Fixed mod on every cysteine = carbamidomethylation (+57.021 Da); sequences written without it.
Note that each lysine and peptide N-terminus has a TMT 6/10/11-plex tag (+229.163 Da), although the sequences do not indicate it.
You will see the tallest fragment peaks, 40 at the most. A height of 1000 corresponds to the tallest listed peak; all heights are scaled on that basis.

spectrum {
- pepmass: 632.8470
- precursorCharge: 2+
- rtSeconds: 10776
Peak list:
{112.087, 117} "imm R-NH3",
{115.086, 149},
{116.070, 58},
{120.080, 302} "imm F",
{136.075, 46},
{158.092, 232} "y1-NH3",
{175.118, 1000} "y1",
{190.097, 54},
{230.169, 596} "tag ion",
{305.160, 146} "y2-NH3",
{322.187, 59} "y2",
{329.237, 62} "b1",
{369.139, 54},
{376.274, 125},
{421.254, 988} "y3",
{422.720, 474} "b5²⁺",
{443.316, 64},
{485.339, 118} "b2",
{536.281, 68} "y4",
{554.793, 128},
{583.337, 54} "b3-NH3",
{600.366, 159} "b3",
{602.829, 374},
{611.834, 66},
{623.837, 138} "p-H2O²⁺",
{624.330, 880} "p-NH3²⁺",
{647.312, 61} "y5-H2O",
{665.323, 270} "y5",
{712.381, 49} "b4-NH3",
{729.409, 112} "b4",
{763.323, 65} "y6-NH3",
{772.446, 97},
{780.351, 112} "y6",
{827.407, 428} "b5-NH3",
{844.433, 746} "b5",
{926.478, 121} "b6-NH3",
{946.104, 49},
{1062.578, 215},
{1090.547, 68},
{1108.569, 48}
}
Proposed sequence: VRDEDVFR (almost certain)
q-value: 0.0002

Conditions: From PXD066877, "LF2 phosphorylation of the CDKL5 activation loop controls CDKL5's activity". The sample comes from Chlamydomonas reinhardtii. The sample: method: TMT 6-plex, Q Exactive Plus. Digestion enzyme: trypsin. The peptide ions were fragmented by HCD.